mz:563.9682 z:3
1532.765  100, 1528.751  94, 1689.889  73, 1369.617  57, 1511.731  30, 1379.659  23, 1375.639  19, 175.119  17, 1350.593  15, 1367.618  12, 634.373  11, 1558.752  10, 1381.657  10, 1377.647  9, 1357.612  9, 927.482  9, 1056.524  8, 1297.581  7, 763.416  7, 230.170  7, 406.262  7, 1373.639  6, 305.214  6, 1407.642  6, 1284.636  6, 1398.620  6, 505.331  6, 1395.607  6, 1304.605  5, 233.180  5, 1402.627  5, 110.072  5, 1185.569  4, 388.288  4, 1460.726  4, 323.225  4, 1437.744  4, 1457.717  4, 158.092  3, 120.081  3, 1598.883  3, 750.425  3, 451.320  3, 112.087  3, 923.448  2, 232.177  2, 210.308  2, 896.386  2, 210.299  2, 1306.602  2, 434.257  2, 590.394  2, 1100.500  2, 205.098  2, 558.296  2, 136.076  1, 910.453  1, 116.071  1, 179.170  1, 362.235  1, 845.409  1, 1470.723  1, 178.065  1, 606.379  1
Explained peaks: {"112.087": "R-NH3 immonium", "158.092": "y1-NH3", "175.119": "y1", "305.214": "tag ion", "406.262": "b1", "505.331": "b2", "558.296": "precursor-NH3(3+)", "590.394": "y2-NH3", "606.379": "a3", "634.373": "b3", "750.425": "y3-NH3", "763.416": "b4", "910.453": "y4-NH3", "923.448": "b5", "927.482": "y4", "1056.524": "y5", "1185.569": "y6", "1284.636": "y7", "1689.889": "precursor"}
Leading candidate: [TMTpro]-TVEEC[Carbamidomethyl]C[Carbamidomethyl]K[TMTpro]R
Confidence: 90%
Also possible: none
Modified residues: a TMTpro tag on the N-terminus, carbamidomethylation on C5, carbamidomethylation on C6 and a TMTpro tag on K7
Molecular formula: C57[13C]14H122N16[15N]4O22S2
Calculated mass: 1688.8835 Da
Error: -0.4 ppm
Order taken from the database: C6-K7

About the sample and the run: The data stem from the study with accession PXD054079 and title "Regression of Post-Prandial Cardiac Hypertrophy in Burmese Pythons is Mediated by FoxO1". Origin (species): Python bivittatus. Sample conditions: material: heart ventricle tissue; mixed: pooled feeding timepoints (TMT multiplex). Peptides were generated by digestion with trypsin. Note that the instrument was Q Exactive HF-X. Note that fragments of known charge are reported as if singly charged.